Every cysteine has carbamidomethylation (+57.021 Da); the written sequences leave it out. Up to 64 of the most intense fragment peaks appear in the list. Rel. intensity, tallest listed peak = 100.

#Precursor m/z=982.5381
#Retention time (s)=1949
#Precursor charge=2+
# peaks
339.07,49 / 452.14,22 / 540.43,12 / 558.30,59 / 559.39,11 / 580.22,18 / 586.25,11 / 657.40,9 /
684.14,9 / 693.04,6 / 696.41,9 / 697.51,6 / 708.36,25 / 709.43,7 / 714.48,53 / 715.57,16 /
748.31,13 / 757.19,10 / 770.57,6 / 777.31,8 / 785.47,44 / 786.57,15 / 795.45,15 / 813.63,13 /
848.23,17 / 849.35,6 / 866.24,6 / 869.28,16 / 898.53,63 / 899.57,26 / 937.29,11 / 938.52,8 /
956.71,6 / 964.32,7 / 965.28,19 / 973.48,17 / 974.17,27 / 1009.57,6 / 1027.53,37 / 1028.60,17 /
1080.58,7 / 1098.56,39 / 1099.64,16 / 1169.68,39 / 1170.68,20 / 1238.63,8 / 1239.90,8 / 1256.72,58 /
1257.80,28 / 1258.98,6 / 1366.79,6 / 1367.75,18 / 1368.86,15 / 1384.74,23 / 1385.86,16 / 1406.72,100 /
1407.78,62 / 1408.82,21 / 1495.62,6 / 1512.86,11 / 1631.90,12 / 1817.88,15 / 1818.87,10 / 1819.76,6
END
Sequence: PVQMQQPGAELVKPGASVK (90%)
Modifications: none; Molecular formula: C86H146N24O26S; Monoisotopic mass: 1963.0561 Da; Precursor error: +2.8 ppm; Explained intensity: 45%; Cleavages seen: 7 of 18; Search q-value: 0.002; Measured neutral mass: 1963.062 Da; Stretches of unproven order: P1-G8, V12-K13, P14-A16, S17-V18
Interpreted peaks: 558.30 is y6 | 785.47 is y8 | 898.53 is y9 | 1027.53 is y10 | 1098.56 is y11 | 866.24 is b8 | 937.29 is b9 | 1406.72 is b13 | 1631.90 is b16 | 1817.88 is b18 | 1009.57 is y10-H2O | 1080.58 is y11-H2O | 973.48 is precursor-H2O 2+ | 559.39 is y6 iso1 | 786.57 is y8 iso1 | 899.57 is y9 iso1 | 1028.60 is y10 iso1 | 1099.64 is y11 iso1 | 1407.78 is b13 iso1 | 1818.87 is b18 iso1

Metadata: Cleaved with trypsin. The instrument was LTQ Orbitrap. Expect fragment mass errors of up to 0.5 m/z.